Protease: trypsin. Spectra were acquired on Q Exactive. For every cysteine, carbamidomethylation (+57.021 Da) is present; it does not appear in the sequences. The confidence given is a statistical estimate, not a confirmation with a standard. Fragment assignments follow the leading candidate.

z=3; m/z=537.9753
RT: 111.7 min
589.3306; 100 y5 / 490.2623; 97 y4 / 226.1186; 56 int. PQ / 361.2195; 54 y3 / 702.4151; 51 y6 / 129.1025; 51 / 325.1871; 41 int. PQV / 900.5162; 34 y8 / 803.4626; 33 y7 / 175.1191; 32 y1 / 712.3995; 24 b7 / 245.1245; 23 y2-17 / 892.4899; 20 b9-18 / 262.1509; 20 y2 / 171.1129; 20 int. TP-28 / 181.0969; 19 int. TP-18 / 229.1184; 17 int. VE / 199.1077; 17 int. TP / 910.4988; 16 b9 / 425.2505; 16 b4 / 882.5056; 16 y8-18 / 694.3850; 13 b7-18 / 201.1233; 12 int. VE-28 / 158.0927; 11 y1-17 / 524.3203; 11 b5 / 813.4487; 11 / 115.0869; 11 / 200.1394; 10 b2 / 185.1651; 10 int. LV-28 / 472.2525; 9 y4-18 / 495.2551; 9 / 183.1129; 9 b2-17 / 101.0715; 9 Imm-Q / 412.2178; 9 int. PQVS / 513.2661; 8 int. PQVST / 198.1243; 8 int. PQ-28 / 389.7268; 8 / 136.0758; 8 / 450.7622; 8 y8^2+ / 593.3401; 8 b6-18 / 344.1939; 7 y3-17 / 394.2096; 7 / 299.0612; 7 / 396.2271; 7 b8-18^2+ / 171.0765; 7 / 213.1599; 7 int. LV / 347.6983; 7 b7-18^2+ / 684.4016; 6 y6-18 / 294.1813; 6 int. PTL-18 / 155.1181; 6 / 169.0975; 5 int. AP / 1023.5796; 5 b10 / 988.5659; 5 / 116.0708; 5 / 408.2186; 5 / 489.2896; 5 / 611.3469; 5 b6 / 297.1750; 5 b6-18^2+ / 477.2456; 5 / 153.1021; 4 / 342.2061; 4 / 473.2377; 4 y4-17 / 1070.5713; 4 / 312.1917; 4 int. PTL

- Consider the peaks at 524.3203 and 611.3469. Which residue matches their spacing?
  That is a gap of 87.0266, so it matches serine (S) (residue mass 87.0320).

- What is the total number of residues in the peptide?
  The peptide has 15 residues.

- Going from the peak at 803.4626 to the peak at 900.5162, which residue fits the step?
  Delta = 97.0536; match: proline (P) (residue mass 97.0528).

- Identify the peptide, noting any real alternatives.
  KAPQVSTPTLVEVSR - 0.99

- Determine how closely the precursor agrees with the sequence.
  Against the calculated m/z of 537.9737, the error is +3.0 ppm.

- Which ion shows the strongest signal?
  The peak at m/z 589.3306 comes from y5, that is, the last 5 residues (VEVSR), charge 1+.

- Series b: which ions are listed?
  b2, b4, b5, b6, b7, b9 and b10.